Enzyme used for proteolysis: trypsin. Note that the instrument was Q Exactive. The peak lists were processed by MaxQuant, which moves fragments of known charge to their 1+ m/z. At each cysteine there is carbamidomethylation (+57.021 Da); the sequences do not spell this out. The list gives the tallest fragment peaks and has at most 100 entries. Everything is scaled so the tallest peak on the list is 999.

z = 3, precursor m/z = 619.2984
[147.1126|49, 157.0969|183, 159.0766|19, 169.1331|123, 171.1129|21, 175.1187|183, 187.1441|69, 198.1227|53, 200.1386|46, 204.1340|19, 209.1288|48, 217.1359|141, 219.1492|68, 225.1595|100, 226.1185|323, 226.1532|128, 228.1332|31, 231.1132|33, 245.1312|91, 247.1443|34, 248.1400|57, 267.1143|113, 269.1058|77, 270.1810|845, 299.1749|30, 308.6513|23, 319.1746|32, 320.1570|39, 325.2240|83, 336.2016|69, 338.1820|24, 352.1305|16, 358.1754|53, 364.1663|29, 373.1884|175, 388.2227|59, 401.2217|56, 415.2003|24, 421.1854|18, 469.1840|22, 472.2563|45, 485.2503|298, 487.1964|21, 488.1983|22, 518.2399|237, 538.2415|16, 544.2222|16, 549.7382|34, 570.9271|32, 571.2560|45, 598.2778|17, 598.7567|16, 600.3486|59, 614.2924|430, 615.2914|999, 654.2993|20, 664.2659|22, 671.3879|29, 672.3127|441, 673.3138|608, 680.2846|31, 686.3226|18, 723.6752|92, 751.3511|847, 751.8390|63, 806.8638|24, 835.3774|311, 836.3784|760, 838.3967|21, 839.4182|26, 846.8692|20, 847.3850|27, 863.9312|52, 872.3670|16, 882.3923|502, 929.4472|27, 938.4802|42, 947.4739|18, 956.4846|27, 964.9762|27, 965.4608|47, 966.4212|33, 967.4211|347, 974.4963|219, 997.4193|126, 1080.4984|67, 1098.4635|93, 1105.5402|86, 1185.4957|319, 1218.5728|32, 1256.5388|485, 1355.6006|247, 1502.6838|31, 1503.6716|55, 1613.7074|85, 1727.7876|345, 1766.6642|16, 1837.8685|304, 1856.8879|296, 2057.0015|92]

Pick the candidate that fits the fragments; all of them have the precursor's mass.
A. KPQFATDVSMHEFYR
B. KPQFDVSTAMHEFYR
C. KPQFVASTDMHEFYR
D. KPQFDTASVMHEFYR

It's C: KPQFVASTDMHEFYR. Matches (b and y ions) = 14 for A, 15 for B, 22 for C and 14 for D.

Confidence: very high
Peaks accounted for:
175.1187: y1+
209.1288: b2-NH3+
226.1532: b2+
336.2016: b6++
338.1820: y2+
373.1884: internal PQF
472.2563: internal PQFV
485.2503: y3+
549.7382: y8++
600.3486: b5+
614.2924: y4+
671.3879: b6+
686.3226: b12++
751.3511: y5+
751.8390: y12++
806.8638: y13-H2O++
882.3923: y6+
956.4846: b9-H2O+
974.4963: b9+
997.4193: y7+
1098.4635: y8+
1105.5402: b10+
1185.4957: y9+
1256.5388: y10+
1355.6006: y11+
1502.6838: y12+
1613.7074: y13-NH3+
1727.7876: y14+